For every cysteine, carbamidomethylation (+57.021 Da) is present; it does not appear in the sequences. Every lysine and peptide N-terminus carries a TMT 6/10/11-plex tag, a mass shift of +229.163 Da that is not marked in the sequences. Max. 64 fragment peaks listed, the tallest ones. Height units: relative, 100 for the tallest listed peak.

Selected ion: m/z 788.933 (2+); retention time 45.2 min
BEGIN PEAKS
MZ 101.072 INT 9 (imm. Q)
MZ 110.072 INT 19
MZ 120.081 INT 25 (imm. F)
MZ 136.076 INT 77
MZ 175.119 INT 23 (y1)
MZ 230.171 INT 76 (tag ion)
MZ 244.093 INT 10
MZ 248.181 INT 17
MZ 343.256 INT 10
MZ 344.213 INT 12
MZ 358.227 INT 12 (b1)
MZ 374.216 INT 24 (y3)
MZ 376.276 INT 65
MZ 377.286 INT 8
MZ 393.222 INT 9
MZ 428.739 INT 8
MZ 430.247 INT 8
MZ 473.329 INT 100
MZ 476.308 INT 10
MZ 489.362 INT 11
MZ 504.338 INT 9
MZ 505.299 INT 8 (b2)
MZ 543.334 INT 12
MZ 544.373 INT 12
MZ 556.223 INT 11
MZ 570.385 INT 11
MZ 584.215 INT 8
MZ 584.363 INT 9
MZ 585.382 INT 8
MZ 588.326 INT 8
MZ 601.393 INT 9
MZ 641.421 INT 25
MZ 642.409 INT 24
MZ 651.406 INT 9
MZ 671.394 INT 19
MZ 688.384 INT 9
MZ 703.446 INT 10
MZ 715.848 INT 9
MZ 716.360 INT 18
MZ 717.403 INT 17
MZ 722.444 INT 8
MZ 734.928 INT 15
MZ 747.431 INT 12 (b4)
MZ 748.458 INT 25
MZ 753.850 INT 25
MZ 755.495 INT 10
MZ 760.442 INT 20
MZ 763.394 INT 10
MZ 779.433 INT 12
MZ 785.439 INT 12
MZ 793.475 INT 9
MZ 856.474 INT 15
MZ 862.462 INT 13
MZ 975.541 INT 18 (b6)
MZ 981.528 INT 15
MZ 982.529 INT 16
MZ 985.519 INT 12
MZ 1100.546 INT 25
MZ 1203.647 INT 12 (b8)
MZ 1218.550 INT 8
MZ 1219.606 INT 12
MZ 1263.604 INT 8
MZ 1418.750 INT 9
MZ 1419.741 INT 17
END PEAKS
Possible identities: {"QFLEVELDQAR": "good"}
Elemental formula: C67[13C]4H114N17[15N]O22
Calculated mass: 1575.8460 Da
Intensity explained: 20%
Taxon: Rattus norvegicus
Precursor neutral mass: 1575.851 Da

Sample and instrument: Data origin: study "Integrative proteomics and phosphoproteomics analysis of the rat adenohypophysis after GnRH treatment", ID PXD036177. The sample was taken from Rattus norvegicus. Sample conditions: material: adenohypophysis; multiplexed conditions: negative control and GnRH (gonadorelin) treated. The protease used was trypsin. The spectra come from Q Exactive HF, and fragmentation was by HCD.